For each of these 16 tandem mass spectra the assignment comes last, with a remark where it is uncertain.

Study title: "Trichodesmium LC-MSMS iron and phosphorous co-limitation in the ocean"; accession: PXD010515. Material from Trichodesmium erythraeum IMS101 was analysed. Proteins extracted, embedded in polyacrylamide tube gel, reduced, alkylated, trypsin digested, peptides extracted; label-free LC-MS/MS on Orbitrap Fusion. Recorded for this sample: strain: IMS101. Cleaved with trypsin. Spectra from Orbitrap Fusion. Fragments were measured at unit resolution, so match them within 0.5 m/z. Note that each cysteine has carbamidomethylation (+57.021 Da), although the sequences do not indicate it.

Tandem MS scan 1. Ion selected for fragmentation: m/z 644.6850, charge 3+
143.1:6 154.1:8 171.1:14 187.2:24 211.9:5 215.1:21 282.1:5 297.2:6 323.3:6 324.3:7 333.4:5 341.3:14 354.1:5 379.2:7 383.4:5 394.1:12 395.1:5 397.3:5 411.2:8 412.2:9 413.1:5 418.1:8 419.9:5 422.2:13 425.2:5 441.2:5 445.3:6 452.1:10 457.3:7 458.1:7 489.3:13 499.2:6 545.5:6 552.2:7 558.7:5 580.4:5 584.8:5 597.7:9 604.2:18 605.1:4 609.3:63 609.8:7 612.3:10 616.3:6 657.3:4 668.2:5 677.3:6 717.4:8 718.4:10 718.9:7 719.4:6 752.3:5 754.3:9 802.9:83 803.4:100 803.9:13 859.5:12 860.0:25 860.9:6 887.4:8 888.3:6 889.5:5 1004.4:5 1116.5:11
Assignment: TLIPALEGIDAVIDAATAR with a sodium ion in place of a proton (+21.982 Da) (unlocalised)
Assignment confidence: 90%
Matched peaks: 803.4 (y16++), 609.3 (b6), 187.2 (a2), 215.1 (b2), 604.2 (y6), 489.3 (y5), 859.5 (y17++), 1116.5 (b11), 754.3 (y15++), 597.7 (y12++), 887.4 (y9), 418.1 (y4), 717.4 (y7), 718.9 (y14++), 425.2 (b4), 558.7 (b11++), 605.1 (y6 isotope)

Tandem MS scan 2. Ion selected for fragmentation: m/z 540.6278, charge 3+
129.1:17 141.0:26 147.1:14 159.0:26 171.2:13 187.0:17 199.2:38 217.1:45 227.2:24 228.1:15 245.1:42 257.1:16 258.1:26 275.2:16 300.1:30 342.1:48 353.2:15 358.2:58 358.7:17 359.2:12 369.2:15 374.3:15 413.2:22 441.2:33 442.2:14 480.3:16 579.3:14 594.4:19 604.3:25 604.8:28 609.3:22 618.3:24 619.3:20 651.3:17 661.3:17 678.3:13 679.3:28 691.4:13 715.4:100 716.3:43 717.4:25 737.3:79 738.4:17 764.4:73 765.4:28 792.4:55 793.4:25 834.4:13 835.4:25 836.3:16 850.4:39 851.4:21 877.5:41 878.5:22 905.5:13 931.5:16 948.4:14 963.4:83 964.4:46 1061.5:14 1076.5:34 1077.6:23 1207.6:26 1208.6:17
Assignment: no peptide assigned

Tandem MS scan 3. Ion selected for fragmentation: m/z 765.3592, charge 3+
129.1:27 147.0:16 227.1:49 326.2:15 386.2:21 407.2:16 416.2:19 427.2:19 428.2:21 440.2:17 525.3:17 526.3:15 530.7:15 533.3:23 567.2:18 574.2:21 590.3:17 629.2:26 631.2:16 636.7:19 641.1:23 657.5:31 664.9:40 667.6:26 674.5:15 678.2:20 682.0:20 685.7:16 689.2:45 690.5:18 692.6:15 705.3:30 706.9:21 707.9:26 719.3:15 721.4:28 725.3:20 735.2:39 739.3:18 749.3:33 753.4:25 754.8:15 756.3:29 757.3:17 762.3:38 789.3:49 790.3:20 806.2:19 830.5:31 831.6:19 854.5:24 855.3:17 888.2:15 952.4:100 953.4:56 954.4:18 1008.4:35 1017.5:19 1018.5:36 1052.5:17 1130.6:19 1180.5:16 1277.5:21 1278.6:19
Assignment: TKAN(deam)SASQVEPEVPVDDYDTK
Assignment confidence: 95%
Matched peaks: 952.4 (y8), 953.4 (y8 isotope), 789.3 (b8), 756.3 (y6), 129.1 (y1-H2O), 753.4 (y13++), 641.1 (y5), 1277.5 (y11), 428.2 (y7++), 574.2 (b6), 790.3 (b8 isotope), 1278.6 (y11 isotope), 416.2 (b4), 1017.5 (b10), 855.3 (y7), 757.3 (y6 isotope), 147.0 (y1), 1180.5 (y10)

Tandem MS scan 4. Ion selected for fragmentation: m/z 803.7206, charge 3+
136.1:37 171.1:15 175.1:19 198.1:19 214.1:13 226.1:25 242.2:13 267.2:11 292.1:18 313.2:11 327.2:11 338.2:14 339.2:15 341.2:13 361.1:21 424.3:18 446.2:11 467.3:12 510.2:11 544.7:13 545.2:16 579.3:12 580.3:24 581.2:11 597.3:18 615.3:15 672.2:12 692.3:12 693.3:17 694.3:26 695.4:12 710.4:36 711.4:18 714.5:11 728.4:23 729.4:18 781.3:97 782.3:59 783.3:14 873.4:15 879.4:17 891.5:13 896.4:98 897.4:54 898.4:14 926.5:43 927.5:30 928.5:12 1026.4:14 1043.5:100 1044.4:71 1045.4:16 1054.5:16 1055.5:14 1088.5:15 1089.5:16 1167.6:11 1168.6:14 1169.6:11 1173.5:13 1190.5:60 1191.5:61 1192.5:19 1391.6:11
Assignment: QIAQSSLYQSLFFN(deam)SNNQYR
Assignment confidence: 35%
Alternatives: QIAQSSLYQSLFFNSN(deam)NQYR 25%; QIAQSSLYQSLFFNSNNQ(deam)YR 20%; QIAQSSLYQSLFFNSNN(deam)QYR 10%
Matched peaks under the best match: 1043.5 (y8), 896.4 (y7), 781.3 (y6), 1044.4 (y8 isotope), 1190.5 (y9), 782.3 (y6 isotope), 897.4 (y7 isotope), 136.1 (Imm-Y), 710.4 (b7-H2O), 694.3 (y5), 580.3 (y4), 728.4 (b7), 175.1 (y1), 597.3 (b6-H2O), 424.3 (b4-NH3), 879.4 (y7-NH3), 1089.5 (b10-NH3), 1088.5 (b10-H2O), 615.3 (b6), 873.4 (b8-H2O), 338.2 (y2), 1026.4 (y8-NH3), 1173.5 (y9-NH3), 242.2 (b2), 544.7 (b10-H2O++), 214.1 (a2), 891.5 (b8), 695.4 (y5 isotope), 313.2 (b3), 510.2 (b5-H2O or b9++), 581.2 (y4 isotope)

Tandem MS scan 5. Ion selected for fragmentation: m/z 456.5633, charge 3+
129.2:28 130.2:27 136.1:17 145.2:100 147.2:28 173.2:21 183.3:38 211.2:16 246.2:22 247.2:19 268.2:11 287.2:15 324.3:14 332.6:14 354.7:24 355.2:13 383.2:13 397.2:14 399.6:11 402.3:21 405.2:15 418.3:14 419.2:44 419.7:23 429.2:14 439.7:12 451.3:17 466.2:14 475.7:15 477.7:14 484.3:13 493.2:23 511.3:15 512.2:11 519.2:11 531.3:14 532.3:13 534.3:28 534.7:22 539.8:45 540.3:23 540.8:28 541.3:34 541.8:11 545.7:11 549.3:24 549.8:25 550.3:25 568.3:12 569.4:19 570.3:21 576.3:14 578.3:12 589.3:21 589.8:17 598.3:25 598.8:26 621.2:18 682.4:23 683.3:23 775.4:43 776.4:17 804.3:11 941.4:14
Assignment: TAPIGTEELASLK, carrying a calcium ion in place of two protons (+37.947 Da) at an undetermined site
Assignment confidence: 90%
Matched peaks: 145.2 (a2), 419.2 (b8++), 541.3 (b6), 147.2 (y1), 129.2 (y1-H2O), 549.8 (y10++), 598.3 (y11++), 354.7 (b7++), 493.2 (y9++), 173.2 (b2), 475.7 (b9++), 511.3 (b10++), 418.3 (y4), 531.3 (y5), 383.2 (b4)

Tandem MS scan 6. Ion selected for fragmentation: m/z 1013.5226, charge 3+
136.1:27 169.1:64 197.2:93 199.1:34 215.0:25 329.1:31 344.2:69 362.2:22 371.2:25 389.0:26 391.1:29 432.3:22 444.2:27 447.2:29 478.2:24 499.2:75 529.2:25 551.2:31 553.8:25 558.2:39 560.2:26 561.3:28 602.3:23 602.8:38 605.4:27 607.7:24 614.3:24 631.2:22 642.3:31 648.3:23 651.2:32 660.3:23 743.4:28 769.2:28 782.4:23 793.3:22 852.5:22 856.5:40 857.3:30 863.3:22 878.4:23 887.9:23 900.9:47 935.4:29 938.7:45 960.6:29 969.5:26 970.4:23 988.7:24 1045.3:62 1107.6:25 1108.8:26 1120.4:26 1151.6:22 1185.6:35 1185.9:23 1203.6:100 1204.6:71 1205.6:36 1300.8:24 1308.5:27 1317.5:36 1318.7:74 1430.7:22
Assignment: LIPVFVDCEVGTYNINPHLIEDAVGPR as its M+1 isotope
Assignment confidence: 95%
Matched peaks: 1203.6 (y11), 499.2 (y5), 1204.6 (y11 isotope), 856.5 (y8), 602.8 (y11++), 1317.5 (y12), 1185.6 (y21++), 199.1 (a2), 329.1 (y3), 743.4 (y7), 136.1 (Imm-Y), 1308.5 (y23++), 969.5 (y9), 553.8 (y10++), 614.3 (y6), 1430.7 (y13)

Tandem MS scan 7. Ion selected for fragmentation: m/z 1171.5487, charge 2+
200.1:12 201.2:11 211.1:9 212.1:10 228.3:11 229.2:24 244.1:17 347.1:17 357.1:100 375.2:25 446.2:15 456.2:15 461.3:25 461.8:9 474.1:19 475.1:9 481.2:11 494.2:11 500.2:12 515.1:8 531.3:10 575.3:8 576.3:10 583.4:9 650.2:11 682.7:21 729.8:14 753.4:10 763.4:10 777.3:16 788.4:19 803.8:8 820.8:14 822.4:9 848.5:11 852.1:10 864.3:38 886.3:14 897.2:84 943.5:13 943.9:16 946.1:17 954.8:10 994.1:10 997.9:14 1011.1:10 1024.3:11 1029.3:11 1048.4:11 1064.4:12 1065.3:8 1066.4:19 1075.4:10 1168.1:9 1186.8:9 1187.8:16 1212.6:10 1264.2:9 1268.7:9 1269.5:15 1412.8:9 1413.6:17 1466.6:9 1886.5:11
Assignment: LDQVPGGYVGSGFSNSGGSN(deam)GASVK
Assignment confidence: 90%
Matched peaks: 357.1 (b3), 864.3 (y10), 461.3 (y5), 229.2 (b2 or y2-NH3), 1413.6 (y16), 943.9 (y21++), 777.3 (y9), 1269.5 (y14), 456.2 (b4), 1048.4 (y12-NH3), 1212.6 (y13), 576.3 (y6), 212.1 (b2-NH3), 211.1 (b2-H2O)

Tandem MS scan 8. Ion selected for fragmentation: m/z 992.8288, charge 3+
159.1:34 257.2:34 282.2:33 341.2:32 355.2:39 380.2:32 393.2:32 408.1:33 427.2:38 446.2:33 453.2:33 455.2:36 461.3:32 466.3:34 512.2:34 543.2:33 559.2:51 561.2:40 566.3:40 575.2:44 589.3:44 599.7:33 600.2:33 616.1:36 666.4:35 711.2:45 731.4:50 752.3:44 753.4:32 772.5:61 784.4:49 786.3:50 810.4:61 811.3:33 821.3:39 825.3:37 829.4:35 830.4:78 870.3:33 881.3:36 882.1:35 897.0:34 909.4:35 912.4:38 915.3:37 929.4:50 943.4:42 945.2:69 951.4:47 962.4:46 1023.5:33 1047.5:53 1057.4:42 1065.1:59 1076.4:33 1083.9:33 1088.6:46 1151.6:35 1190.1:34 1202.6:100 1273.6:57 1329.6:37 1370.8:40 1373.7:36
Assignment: TSATVDGVVTVVDCEAVAN(deam)GSLVGDIDALK
Assignment confidence: 55%
Alternatives: none of these 45%
Matched peaks: 1202.6 (y12), 830.4 (y8 or b9), 945.2 (b19++), 1273.6 (y13), 559.2 (y5), 731.4 (y7), 575.2 (b6), 943.4 (y9), 446.2 (y4), 1023.5 (y20++)

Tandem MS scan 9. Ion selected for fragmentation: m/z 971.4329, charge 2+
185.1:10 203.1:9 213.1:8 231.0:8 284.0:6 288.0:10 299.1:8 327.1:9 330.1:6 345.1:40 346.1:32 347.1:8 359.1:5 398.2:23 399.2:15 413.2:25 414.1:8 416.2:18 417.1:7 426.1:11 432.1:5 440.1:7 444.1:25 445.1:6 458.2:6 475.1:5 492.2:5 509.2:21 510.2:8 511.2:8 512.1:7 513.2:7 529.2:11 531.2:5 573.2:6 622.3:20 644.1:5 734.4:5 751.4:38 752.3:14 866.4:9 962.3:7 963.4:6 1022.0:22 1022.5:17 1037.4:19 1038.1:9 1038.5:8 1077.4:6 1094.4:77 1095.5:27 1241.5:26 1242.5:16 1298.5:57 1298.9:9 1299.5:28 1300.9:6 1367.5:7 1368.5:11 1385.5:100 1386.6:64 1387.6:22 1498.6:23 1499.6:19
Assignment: GGN(deam)DVISGFGGNDELYGNR
Assignment confidence: 95%
Matched peaks: 1385.5 (y13), 1094.4 (y10), 1386.6 (y13 isotope), 1298.5 (y12), 345.1 (b4), 751.4 (y6), 1095.5 (y10 isotope), 1241.5 (y11), 444.1 (b5), 1498.6 (y14), 509.2 (y4), 622.3 (y5), 1037.4 (y9), 1499.6 (y14 isotope), 416.2 (a5), 1242.5 (y11 isotope), 752.3 (y6 isotope), 426.1 (b5-H2O), 1368.5 (y13-NH3), 529.2 (a6), 327.1 (b4-H2O), 866.4 (y7), 510.2 (y4 isotope), 213.1 (b3-NH3), 1367.5 (y13-H2O), 445.1 (b5 isotope), 1077.4 (y10-NH3), 492.2 (y4-NH3), 644.1 (b7), 734.4 (y6-NH3)

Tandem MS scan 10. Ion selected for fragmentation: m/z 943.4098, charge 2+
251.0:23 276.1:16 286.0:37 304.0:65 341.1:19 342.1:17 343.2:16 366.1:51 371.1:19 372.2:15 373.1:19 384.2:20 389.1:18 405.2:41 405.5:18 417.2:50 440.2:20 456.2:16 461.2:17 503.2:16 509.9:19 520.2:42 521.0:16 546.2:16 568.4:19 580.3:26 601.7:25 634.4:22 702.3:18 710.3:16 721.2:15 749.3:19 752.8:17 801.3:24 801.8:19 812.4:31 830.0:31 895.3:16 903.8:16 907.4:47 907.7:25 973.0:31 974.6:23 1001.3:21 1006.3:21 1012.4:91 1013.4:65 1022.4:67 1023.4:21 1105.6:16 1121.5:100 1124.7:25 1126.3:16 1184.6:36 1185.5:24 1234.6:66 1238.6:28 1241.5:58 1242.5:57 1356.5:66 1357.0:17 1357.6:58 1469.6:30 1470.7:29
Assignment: GDMIIDGGN(deam)SLYEDTER
Assignment confidence: 40%
Alternatives: none of these 60%
Matched peaks: 1012.4 (y8), 1356.5 (y12), 1013.4 (y8 isotope), 304.0 (b3), 1241.5 (y11), 1242.5 (y11 isotope), 417.2 (b4), 907.4 (y7-H2O), 520.2 (y4), 405.2 (y3), 286.0 (b3-H2O), 1184.6 (y10), 812.4 (y6), 1469.6 (y13), 1470.7 (y13 isotope), 1185.5 (y10 isotope), 389.1 (a4), 702.3 (b7), 276.1 (a3), 503.2 (y4-NH3)

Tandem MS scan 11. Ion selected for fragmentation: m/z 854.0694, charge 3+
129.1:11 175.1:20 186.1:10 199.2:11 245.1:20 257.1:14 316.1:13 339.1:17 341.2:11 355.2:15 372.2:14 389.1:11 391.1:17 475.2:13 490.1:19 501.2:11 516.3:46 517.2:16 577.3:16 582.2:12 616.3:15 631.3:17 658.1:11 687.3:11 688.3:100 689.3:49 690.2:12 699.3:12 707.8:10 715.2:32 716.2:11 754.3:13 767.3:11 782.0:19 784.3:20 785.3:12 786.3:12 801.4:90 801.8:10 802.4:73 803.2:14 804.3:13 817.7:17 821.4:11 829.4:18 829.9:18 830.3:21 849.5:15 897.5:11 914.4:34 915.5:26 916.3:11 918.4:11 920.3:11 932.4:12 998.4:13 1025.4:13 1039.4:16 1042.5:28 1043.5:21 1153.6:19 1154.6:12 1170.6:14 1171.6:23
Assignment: N(deam)EAGQDVSVTCEVQQLLGDNQVR
Assignment confidence: 95%
Matched peaks: 688.3 (y6), 801.4 (y7), 689.3 (y6 isotope), 516.3 (y4), 914.4 (y8), 715.2 (b7), 1042.5 (y9), 1043.5 (y9 isotope), 830.3 (y14++), 245.1 (b2), 784.3 (b8-H2O or y7-NH3), 175.1 (y1), 1153.6 (y10-NH3), 631.3 (y5), 517.2 (y4 isotope), 616.3 (b6), 355.2 (b4-H2O), 257.1 (y2-NH3), 1170.6 (y10), 316.1 (b3), 582.2 (b11++), 1154.6 (y10-NH3 isotope), 501.2 (b5), 716.2 (b7 isotope), 897.5 (y8-NH3)

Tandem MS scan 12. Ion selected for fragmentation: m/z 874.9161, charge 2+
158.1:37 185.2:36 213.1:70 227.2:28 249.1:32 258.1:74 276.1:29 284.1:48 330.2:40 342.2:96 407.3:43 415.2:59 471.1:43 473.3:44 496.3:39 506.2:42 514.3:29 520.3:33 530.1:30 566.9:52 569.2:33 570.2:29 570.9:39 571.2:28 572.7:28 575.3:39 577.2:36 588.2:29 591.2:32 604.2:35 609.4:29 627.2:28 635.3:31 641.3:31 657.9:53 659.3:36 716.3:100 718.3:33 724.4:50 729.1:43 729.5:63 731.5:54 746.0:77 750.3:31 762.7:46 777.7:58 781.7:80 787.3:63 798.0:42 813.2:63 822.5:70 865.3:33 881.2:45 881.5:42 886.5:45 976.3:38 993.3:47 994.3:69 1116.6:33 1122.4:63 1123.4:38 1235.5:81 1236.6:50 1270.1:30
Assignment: LVETAIEQDDEVMEK
Assignment confidence: 99%
Matched peaks: 342.2 (b3), 1235.5 (y10), 213.1 (b2), 1122.4 (y9), 1236.6 (y10 isotope), 993.3 (y8), 407.3 (y3), 506.2 (y4), 496.3 (b5-H2O), 1123.4 (y9 isotope), 185.2 (a2), 865.3 (y7), 750.3 (y6), 635.3 (y5), 276.1 (y2), 514.3 (b5), 609.4 (b6-H2O), 627.2 (b6)

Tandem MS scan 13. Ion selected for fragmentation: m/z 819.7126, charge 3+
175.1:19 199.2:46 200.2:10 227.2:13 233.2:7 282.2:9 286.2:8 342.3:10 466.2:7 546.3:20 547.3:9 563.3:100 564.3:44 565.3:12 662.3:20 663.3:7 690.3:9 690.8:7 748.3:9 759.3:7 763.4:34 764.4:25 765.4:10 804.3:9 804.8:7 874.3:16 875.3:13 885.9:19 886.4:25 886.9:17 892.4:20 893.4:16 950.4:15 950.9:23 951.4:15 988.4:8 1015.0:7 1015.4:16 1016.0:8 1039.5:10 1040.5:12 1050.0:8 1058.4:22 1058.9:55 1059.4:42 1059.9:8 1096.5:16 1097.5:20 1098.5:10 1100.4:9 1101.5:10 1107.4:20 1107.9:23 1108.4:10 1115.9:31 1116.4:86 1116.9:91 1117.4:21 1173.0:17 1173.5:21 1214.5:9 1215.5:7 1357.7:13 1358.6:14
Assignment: LLDSEEYLDNFGFETVPYQR + a sodium ion in place of a proton (+21.982 Da) (site open)
Assignment confidence: 90%
Matched peaks: 563.3 (y4), 1116.4 (y18++), 1058.9 (y17++), 199.2 (a2), 564.3 (y4 isotope), 763.4 (y6), 886.4 (y14++), 950.9 (y15++), 892.4 (y7), 546.3 (y4-NH3), 662.3 (y5), 175.1 (y1), 1173.0 (y19++), 1096.5 (y9), 1015.4 (y16++), 1358.6 (y11 isotope), 1357.7 (y11), 227.2 (b2), 1039.5 (y8), 342.3 (b3), 1100.4 (b9), 547.3 (y4-NH3 isotope), 282.2 (y4++), 1214.5 (b10), 748.3 (y12++), 804.3 (y13++), 286.2 (y2-NH3), 1215.5 (b10 isotope), 663.3 (y5 isotope), 466.2 (y3)

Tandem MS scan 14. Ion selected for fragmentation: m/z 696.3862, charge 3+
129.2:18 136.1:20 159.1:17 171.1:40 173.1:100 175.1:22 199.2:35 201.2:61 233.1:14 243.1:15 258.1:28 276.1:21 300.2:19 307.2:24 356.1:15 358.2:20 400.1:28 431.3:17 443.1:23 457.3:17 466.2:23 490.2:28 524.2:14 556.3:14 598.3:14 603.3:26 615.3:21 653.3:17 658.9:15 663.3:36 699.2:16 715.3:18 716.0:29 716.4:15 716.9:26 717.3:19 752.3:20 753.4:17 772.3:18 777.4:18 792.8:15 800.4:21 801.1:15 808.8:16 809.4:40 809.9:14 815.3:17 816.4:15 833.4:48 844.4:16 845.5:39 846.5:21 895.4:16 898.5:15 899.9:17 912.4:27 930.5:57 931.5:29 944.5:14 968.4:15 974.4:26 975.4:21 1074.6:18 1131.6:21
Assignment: TVVVAWN(deam)GGKVEEILTLEK as its M+1 isotope
Assignment confidence: 90%
Matched peaks: 173.1 (a2), 201.2 (b2), 809.4 (y14++), 845.5 (y7), 716.0 (y13++), 258.1 (y2-H2O), 490.2 (y4), 603.3 (y5), 974.4 (y8), 443.1 (b9++), 276.1 (y2), 846.5 (y7 isotope), 300.2 (b3), 159.1 (Imm-W), 844.4 (y15++), 658.9 (y12++)

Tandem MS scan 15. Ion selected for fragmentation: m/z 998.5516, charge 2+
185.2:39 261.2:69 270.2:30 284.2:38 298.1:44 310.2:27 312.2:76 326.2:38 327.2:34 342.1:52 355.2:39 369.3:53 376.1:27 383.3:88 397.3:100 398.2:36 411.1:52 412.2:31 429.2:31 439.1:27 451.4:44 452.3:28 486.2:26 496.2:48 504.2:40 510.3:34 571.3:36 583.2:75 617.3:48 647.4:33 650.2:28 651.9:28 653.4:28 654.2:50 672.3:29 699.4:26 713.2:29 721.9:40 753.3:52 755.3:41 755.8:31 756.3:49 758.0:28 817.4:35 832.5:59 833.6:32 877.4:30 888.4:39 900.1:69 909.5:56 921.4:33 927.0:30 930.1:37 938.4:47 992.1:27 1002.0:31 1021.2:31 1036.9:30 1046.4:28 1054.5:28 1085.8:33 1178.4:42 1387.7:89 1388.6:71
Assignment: LVVALLPDESAATVIQN(deam)NK
Assignment confidence: 90%
Alternatives: LVVALLPDESAATVIQNN(deam)K 10%
Matched peaks under the best match: 1387.7 (y13), 383.3 (b4), 312.2 (b3), 1388.6 (y13 isotope), 261.2 (y2), 496.2 (b5), 617.3 (y5), 504.2 (y4), 888.4 (y8), 185.2 (a2), 284.2 (a3), 817.4 (y7), 1046.4 (y10), 376.1 (y3), 699.4 (y6-NH3), 486.2 (y4-H2O)

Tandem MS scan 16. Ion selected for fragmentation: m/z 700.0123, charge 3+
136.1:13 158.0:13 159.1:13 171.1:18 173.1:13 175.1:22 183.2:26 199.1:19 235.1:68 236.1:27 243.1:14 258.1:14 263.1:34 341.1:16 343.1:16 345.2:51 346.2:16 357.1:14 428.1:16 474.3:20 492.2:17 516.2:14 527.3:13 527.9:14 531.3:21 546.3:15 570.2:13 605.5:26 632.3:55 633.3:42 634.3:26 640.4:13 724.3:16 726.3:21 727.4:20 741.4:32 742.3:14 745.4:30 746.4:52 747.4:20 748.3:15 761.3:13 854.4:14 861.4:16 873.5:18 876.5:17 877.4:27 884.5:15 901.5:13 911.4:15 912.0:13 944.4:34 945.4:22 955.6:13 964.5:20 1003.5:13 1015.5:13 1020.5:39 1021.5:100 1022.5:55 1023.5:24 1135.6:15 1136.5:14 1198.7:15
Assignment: IN(deam)GVNAGNLGDGAAFSFFPTK
Assignment confidence: 90%
Alternatives: INGVN(deam)AGNLGDGAAFSFFPTK 5%
Matched peaks under the best match: 345.2 (y3), 944.4 (y8), 741.4 (b8), 877.4 (b18++), 945.4 (y8 isotope), 726.3 (y6), 474.3 (y4-H2O), 873.5 (y7), 492.2 (y4), 724.3 (b8-NH3), 911.4 (b10), 854.4 (b9), 258.1 (a3), 742.3 (b8 isotope), 570.2 (b6), 1015.5 (y9), 173.1 (y3++)